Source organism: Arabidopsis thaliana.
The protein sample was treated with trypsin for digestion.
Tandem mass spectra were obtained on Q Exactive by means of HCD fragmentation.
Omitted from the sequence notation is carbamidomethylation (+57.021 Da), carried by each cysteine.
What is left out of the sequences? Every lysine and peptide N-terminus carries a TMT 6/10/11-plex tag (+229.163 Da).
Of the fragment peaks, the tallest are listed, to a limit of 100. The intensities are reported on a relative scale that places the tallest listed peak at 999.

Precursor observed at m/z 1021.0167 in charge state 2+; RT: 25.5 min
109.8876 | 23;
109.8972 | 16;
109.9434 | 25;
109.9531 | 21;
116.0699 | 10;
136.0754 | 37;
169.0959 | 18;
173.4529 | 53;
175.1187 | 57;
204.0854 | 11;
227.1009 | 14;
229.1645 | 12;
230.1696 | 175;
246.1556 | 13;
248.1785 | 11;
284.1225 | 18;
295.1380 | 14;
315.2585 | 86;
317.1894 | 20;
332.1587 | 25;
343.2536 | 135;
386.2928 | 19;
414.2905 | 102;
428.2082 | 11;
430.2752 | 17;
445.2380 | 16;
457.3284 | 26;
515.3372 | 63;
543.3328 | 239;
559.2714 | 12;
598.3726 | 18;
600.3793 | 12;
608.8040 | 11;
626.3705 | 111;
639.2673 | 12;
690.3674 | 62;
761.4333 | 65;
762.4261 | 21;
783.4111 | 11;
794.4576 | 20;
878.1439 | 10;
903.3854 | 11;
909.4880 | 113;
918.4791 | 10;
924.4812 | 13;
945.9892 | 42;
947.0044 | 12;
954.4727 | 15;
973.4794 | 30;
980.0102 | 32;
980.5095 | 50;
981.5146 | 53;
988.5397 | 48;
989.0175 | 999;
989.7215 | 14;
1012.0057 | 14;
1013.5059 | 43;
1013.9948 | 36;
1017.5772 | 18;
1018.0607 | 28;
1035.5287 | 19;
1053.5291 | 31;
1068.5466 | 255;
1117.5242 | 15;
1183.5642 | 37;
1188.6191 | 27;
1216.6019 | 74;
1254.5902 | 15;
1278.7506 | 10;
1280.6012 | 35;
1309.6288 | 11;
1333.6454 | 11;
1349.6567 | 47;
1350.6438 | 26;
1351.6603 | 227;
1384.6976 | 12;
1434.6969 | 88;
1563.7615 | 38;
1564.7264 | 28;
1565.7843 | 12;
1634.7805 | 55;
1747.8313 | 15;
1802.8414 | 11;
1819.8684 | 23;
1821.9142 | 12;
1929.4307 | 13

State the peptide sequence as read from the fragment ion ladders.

The neutral mass is 2040.019 Da for the 2+ precursor at m/z 1021.0167.

y series, reading in from the C-terminus, initial value water plus a proton (19.018):
y1 175.1187: +156.1009 = R
y2 246.1556: +71.0369 = A
y3 317.1894: +71.0338 = A
y4 430.2752: +113.0858 = L/I
y ion 761.4333: +331.1581 = a gap, left open
y ion 924.4812: +163.0479 = Y
y ion 981.5146: +57.0334 = G
y ion 1068.5466: +87.0320 = S
y ion 1183.5642: +115.0176 = D
y ion 1351.6603: +168.0961 = a gap (could be A + P, in either order)
MH+ - last y ion: 689.37 = a gap, left open

The b-ion series, read from the N-terminus, with a start of 1.007 (one proton):
b1 343.2536: +342.2463 = L/I with the terminal +229.16
b2 414.2905: +71.0369 = A
b3 543.3328: +129.0423 = E
b4 690.3674: +147.0346 = M(+15.99)
b ion 973.4794: +283.1120 = a gap, left open
b ion 1117.5242: +144.0448 = a gap (could be G + S, in either order)
b ion 1280.6012: +163.0770 = Y

The steps fix LAEM(+15.99)[168.0961 Da]DSGY[331.1581 Da]LAAR, where a mass stands for residues that they leave open. L = Leu or Ile.

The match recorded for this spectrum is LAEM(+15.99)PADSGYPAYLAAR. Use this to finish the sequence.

Gap 168.0961 -> PA (168.090)
Gap 331.1581 -> PAY (331.153)
Total: 2040.019 Da calculated, 2040.019 Da from the precursor.

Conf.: 0.99
Interpreted peaks: precursor-CH4SO++ (989.0175), y10+ (1068.5466), b3+ (543.3328), y13+ (1351.6603), whole tag (230.1696), b1+ (343.2536), b7-CH4SO+ (909.4880), b4-CH4SO+ (626.3705), b2+ (414.2905), y14-CH4SO+ (1434.6969), a1+ (315.2585), b10-CH4SO+ (1216.6019), y7+ (761.4333), a3+ (515.3372), b4+ (690.3674), y1+ (175.1187), y16-CH4SO+ (1634.7805), y9+ (981.5146), immonium Y (136.0754), y11+ (1183.5642), b10+ (1280.6012), b7+ (973.4794), int. YPA (332.1587), b6-CH4SO+ (794.4576), y3+ (317.1894), a2+ (386.2928), int. PAD (284.1225), y4+ (430.2752), b9+ (1117.5242), precursor-H2O++ (1012.0057), y8+ (924.4812), y2+ (246.1556), b12-CH4SO+ (1384.6976), y13-H2O+ (1333.6454)